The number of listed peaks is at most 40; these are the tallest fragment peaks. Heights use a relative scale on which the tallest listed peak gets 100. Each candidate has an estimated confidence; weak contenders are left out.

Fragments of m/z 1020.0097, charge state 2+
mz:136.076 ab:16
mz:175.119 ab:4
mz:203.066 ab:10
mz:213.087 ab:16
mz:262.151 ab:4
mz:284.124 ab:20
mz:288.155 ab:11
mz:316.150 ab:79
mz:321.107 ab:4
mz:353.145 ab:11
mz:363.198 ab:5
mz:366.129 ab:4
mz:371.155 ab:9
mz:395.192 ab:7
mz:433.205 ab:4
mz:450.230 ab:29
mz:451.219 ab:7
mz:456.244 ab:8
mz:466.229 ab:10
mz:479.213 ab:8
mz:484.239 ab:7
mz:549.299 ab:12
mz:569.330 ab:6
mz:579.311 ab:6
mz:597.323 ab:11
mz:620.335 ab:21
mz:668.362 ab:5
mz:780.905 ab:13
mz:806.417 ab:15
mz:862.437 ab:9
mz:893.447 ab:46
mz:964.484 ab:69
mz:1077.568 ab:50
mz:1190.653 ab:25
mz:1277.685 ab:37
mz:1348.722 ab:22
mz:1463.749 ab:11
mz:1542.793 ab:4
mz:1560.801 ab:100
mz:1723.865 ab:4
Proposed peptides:
  SDIYPDASLLASWAVSTSR | 0.99
Molecular formula: C90H139N23O31
Calculated monoisotopic mass: 2038.0007 Da
Error: +2.0 ppm
Cleavages seen: 17 of 18
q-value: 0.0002
From protein: Uncharacterized protein (THSYN_28855, A0A2K8UG91)
Location: 159-177
Neutral mass: 2038.005 Da
Fragment matches: y_1 at 175.12; y_2 at 262.15; y_3 at 363.20; y_4 at 450.23; y_5 at 549.30; y_6 at 620.34; y_7 at 806.42; y_8 at 893.45; y_9 at 964.48; y_10 at 1077.57; y_11 at 1190.65; y_12 at 1277.69; y_13 at 1348.72; y_14 at 1463.75; y_15 at 1560.80; y_15++ at 780.91; y_16 at 1723.87; y_16++ at 862.44; b_2 at 203.07; b_3 at 316.15; b_4 at 479.21; y_4-NH3 at 433.21; y_15-H2O at 1542.79; a_3 at 288.16; a_4 at 451.22; PD internal at 213.09; PDA internal at 284.12; PDAS internal at 371.16; PDASL internal at 484.24; PDASLL internal at 597.32; imm Y at 136.08

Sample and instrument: Sample species: Candidatus Thiodictyon syntrophicum str. Cad16. Sample details: strain: Cad16T; genome: GCA_002813775.1; material: cells from in situ dialysis bag culture; medium: autotrophic Pfennig's medium II; setting: Lake Cadagno chemocline, in situ. Cleavage enzyme: trypsin. Note that the data were acquired on Q Exactive with HCD fragmentation.